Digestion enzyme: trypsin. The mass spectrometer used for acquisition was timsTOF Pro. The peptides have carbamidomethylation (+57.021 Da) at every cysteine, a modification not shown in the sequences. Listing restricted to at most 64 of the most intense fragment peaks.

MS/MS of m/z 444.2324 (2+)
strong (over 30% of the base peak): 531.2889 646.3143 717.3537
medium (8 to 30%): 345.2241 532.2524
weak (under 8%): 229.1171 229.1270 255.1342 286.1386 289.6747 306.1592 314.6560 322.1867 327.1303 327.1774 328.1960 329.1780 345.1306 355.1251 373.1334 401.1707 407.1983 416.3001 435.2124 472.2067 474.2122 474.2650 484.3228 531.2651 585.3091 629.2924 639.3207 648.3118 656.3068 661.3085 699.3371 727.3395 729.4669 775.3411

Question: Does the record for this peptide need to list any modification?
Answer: No, none to report.

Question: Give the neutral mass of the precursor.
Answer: 886.450 Da, calculated as (m/z − 1.00728) × 2.

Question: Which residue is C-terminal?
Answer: Arginine (R).

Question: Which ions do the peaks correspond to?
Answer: 717.35: y(7), 646.31: y(6), 531.29: y(5), 345.22: y(3), 328.20: y(3)-NH3, 629.29: y(6)-NH3, 474.27: y(4), 373.13: ADGE internal, 699.34: y(7)-H2O, 229.12: EV internal, 286.14: GEV internal, 229.13: y(2)-NH3, 314.66: y(6)-H2O²⁺

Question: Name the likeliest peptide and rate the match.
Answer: GIADGEVAR
Estimated probability: 99%

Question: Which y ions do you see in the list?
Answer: y3, y4, y5, y6 and y7.

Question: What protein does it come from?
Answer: Conserved hypothetical cytosolic protein (CCNA_03401, A0A0H3CET9), residues 38 to 46.

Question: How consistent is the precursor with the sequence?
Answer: Using the theoretical m/z of 444.2327, one obtains an error of -0.7 ppm.